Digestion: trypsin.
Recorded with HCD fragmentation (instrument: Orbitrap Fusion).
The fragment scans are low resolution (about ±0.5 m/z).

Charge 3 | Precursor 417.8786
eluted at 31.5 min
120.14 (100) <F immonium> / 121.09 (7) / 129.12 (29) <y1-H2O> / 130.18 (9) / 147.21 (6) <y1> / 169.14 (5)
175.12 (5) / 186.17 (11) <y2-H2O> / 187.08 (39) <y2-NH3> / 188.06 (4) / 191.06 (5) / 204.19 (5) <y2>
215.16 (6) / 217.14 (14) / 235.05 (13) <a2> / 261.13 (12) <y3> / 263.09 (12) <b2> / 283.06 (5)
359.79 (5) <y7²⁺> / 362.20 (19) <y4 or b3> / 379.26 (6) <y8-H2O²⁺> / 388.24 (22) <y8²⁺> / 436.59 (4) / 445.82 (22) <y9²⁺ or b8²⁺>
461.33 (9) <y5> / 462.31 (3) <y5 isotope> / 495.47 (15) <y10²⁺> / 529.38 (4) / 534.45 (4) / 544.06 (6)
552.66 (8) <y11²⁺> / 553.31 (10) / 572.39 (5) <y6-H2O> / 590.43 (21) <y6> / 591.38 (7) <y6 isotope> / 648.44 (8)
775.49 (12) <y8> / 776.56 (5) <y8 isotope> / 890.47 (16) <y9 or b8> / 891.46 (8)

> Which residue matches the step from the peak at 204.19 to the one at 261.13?
Gap: 56.94 | Match: glycine (G) | Residue mass: 57.02

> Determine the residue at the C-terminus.
Lysine, i.e. K.

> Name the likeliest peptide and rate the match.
{"FDVDGKEVTGGK": "99%"}

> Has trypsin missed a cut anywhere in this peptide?
1 skipped, after K6.